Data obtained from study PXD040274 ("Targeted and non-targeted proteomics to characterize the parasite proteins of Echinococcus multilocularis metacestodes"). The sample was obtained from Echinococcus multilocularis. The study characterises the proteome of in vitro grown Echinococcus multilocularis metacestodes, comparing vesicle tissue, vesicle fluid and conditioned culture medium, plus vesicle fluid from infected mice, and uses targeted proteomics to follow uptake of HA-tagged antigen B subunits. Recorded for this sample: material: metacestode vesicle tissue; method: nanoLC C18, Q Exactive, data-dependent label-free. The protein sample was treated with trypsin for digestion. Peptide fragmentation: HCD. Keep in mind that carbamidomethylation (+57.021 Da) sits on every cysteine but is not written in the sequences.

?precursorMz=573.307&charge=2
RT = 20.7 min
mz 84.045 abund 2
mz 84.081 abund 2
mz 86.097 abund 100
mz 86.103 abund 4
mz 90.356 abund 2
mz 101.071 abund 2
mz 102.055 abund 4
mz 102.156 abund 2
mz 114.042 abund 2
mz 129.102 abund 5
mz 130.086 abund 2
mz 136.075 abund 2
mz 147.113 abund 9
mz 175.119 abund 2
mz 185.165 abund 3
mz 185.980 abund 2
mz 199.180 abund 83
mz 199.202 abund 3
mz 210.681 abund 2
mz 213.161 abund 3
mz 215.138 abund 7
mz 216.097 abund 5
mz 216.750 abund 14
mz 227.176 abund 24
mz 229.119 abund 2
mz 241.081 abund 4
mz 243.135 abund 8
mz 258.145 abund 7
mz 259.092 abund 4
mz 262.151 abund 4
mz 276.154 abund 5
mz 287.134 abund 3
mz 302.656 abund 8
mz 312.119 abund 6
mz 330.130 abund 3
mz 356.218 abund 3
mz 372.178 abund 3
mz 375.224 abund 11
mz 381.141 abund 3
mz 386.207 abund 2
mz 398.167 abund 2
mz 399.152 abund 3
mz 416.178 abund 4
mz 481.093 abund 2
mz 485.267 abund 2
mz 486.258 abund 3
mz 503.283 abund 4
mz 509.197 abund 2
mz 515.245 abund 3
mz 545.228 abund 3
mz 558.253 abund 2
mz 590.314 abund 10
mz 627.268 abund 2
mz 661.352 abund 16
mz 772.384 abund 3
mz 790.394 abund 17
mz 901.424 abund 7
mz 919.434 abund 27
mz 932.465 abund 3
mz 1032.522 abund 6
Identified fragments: 84.05 imm. E-H2O; 84.08 imm. K-NH3; 86.10 imm. L/I; 101.07 imm. Q; 102.06 imm. E; 129.10 y1-H2O; 130.09 y1-NH3; 147.11 y1; 199.18 a2; 215.14 int(LE-CO); 216.10 int(SQ); 227.18 b2; 229.12 int(VE); 241.08 int(EE-H2O); 243.14 int(LE); 258.15 y2-H2O; 259.09 int(EE); 276.15 y2; 287.13 int(ASQ); 312.12 int(EEA-H2O); 330.13 int(EEA); 356.22 b3; 372.18 int(LEE); 375.22 y3; 416.18 int(EASQ); 486.26 y4-NH3; 503.28 y4; 590.31 y5; 661.35 y6; 772.38 y7-H2O; 790.39 y7; 901.42 y8-H2O; 919.43 y8; 1032.52 y9
Leading candidate: LLEEASQVEK (99%)
Intensity explained: 83%
Cleavages seen: 9 of 9
Taxon: Echinococcus multilocularis
Precursor neutral mass: 1144.599 Da